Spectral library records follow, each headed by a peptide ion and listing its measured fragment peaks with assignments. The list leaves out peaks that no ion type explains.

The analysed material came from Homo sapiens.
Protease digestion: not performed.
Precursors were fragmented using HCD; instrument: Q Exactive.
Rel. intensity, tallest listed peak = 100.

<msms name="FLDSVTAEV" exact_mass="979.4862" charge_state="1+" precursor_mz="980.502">
<peak_mz>120.082 229.120 233.167 247.130 261.162 270.147 284.126 288.157 298.142 302.136 316.150 318.168 359.195 376.189 401.205 403.185 419.216 435.225 445.211 463.222 534.297 544.281 562.292 587.309 645.330 663.342 716.366 734.378 845.411 863.421 962.488</peak_mz>
<h>68 37 43 21 53 18 50 17 22 64 10 8 13 100 19 21 15 12 93 64 61 62 37 8 37 34 46 27 24 20 8</h>
<annotation>"immonium F" "y2-H2O" "a2" "y2" "b2" "internal-SVT-H2O" "internal-DSV-H2O" "internal-SVT" "internal-LDS-H2O" "internal-DSV" "internal-LDS" "y3" "internal-SVTA" "b3" "y4-H2O" "internal-DSVT" "y4" "a4" "b4-H2O" "b4" "a5" "b5-H2O" "b5" "y6-H2O" "b6-H2O" "b6" "b7-H2O" "b7" "b8-H2O" "b8" "parent-H2O"</annotation>
</msms>
Conf.: 99%

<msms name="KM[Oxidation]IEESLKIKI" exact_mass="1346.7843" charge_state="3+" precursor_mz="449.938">
<peak_mz>195.114 212.141 242.188 242.680 259.113 260.199 307.735 351.253 370.284 373.283 389.225 390.172 406.769 428.606 442.305 443.935 444.264 454.269 501.379 518.268 536.297 536.838 544.808 601.348 608.856 609.353 614.465 647.312 670.348 701.494 716.335 734.341 783.433 829.421 830.539 847.428 911.528 941.578 959.585 975.530 1088.609</peak_mz>
<h>21 22 42 12 13 59 12 34 12 24 20 14 13 61 15 17 100 10 55 31 12 35 27 12 33 45 14 27 13 22 14 23 14 12 23 40 11 12 35 21 10</h>
<annotation>"b3++" "b2-CH4SO" "y2-H2O" "y4-NH3++" "b2-NH3" "y2" "y5++" "y6++" "internal-KIK" "y3" "b3" "internal-M[Oxidation]IE" "y7-H2O++" "parent-CH4SO+++" "internal-SLKI" "parent-H2O+++" "parent-NH3+++" "b4-CH4SO" "y4" "b4" "b9-NH3++" "y9++" "b9++" "y10-H2O++" "b10++" "b10++ iso1" "y5" "b5" "b6-CH4SO" "y6" "b6-H2O" "b6" "b7-CH4SO" "b7-H2O" "y7" "b7" "b8-CH4SO" "y8-H2O" "y8" "b8" "b9"</annotation>
</msms>
Conf.: 99%

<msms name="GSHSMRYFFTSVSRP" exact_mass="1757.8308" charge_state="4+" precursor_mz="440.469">
<peak_mz>159.114 171.078 187.109 189.088 225.100 229.641 244.142 255.147 264.111 272.174 282.122 328.652 343.211 359.206 369.154 410.185 430.243 458.275 474.714 483.720 527.298 545.308 548.249 557.255 598.773 607.779 642.290 646.357 651.297 656.295 819.363 938.435 966.433 1113.502</peak_mz>
<h>13 4 6 2 3 3 8 3 4 4 7 7 4 100 3 16 3 44 4 44 4 45 3 19 19 5 5 5 2 2 7 4 15 4</h>
<annotation>"internal-SV-CO" "internal-TS-H2O" "internal-SV" "internal-TS" "internal-SH" "y4++" "internal-SR" "y2-NH3" "b3-H2O" "y2" "b3" "b6++" "internal-VSR" "y3" "b4" "b7++" "internal-SVSR" "y4" "b8-H2O++" "b8++" "y5-H2O" "y5" "b9-H2O++" "b9++" "b10-H2O++" "b10++" "b11-H2O++" "y6" "b11++" "b6" "b7" "a8" "b8" "b9"</annotation>
</msms>
Conf.: 99%